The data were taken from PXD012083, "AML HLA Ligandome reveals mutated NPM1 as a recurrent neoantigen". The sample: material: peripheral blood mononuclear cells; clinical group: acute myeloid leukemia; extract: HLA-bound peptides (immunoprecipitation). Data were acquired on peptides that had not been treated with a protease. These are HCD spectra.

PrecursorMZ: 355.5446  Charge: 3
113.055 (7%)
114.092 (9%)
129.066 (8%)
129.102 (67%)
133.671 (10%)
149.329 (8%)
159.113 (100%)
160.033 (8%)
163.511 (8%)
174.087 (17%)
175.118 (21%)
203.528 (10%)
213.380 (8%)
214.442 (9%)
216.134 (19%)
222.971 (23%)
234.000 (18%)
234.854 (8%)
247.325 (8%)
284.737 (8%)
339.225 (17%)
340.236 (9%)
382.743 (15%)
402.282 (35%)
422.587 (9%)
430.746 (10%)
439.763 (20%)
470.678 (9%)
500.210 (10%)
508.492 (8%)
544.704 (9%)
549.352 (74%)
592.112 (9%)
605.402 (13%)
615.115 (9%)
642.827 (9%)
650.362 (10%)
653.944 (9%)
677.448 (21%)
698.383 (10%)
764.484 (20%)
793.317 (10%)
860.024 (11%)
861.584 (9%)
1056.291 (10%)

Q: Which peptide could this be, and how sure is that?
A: SVNSKFKVR
Confidence: 99%

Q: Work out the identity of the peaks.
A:
  159.113 a2
  175.118 y1
  216.134 internal SK
  339.225 y5(2+)
  382.743 y6(2+)
  402.282 y3
  439.763 y7(2+)
  549.352 y4
  677.448 y5
  764.484 y6

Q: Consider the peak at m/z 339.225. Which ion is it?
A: The peak at m/z 339.225 belongs to y5(2+), i.e. the last 5 residues (KFKVR), charge 2+.

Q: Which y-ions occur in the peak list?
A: y1, y3, y4, y5, y6 and y7.

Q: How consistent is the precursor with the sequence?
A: From the calculated m/z, 355.5452, an error of -1.7 ppm follows.